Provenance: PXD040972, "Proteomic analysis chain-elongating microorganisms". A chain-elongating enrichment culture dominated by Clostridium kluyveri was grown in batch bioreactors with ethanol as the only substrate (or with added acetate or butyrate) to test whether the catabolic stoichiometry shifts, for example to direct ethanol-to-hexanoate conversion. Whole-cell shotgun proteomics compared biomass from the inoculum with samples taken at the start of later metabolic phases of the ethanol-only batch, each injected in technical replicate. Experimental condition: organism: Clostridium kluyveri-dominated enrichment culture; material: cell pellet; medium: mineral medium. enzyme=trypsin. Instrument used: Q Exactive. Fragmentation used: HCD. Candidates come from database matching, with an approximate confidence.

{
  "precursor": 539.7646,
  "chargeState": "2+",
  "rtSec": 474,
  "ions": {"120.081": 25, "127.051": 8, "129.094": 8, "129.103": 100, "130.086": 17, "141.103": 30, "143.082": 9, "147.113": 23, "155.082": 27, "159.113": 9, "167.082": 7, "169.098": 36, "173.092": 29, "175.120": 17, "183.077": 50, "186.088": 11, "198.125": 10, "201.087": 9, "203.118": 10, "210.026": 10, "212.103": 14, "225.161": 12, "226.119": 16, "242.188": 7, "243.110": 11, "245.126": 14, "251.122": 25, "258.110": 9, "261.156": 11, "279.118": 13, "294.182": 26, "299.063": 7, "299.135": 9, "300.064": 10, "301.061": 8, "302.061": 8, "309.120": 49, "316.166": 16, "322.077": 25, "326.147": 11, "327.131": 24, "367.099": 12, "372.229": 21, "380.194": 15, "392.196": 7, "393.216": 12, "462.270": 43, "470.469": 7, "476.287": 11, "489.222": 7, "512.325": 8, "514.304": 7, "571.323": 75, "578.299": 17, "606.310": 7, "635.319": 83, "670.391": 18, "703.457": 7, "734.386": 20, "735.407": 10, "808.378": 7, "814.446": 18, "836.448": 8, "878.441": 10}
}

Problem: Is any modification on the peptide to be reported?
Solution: Yes, it carries oxidation on M9.

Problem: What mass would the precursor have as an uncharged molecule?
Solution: Mass (neutral) 1077.515 Da, computed as (m/z − 1.00728) × 2.

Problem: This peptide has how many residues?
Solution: Its length is 11 residues.

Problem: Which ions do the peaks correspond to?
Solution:
147.113,y1
393.216,y3
578.299,y5
635.319,y6
734.386,y7
878.441,y9
201.087,b2
258.110,b3
129.103,y1-H2O
130.086,y1-NH3
571.323,y6-CH4SO
670.391,y7-CH4SO
814.446,y9-CH4SO
183.077,b2-H2O
327.131,b4-H2O
173.092,a2
243.110,int(GGQ)

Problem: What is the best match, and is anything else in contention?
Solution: EAGSVGGQM[+15.9949]VK - 99%

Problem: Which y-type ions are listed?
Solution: y1, y3, y5, y6, y7 and y9.

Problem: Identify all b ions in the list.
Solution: b2 and b3.

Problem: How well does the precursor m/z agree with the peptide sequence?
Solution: The computed m/z is 539.7635; the error is therefore +2.0 ppm.